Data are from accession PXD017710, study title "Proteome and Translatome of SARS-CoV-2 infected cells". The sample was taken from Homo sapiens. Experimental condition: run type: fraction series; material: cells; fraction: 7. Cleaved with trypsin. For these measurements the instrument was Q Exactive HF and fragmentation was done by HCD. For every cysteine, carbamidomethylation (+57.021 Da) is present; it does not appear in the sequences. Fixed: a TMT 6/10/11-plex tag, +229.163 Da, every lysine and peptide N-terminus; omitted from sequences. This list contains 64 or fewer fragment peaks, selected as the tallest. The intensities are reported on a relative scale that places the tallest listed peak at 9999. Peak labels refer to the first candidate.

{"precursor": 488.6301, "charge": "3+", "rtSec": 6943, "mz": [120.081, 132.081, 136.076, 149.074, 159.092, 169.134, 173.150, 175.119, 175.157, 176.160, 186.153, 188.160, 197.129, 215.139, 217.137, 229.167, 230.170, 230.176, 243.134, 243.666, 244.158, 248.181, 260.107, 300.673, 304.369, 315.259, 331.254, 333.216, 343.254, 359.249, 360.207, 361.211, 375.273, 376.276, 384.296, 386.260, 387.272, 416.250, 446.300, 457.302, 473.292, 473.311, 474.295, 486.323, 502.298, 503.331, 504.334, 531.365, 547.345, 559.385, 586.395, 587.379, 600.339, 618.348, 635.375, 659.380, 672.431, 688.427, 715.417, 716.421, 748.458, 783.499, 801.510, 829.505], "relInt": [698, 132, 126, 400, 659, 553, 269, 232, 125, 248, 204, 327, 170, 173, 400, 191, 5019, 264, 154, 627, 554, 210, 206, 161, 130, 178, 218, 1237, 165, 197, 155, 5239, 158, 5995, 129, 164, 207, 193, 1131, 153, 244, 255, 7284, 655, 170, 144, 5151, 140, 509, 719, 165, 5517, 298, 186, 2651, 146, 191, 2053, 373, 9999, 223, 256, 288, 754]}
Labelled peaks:
376.276 y1
504.334 y2
635.375 y3
748.458 y4
361.211 b1
474.295 b2
587.379 b3
716.421 b4
829.505 b5
359.249 y1-NH3
486.323 y2-H2O
244.158 y2-NH3^2
618.348 y3-NH3
333.216 a1
446.300 a2
559.385 a3
688.427 a4
801.510 a5
215.139 internal-LE-CO
243.134 internal-LE
260.107 internal-MQ
230.170 tag ion
Sequence: MILEIMQK (prob. 99%)
Organism: Homo sapiens | Observed mass: 1462.868 Da | Order not shown by the fragments: none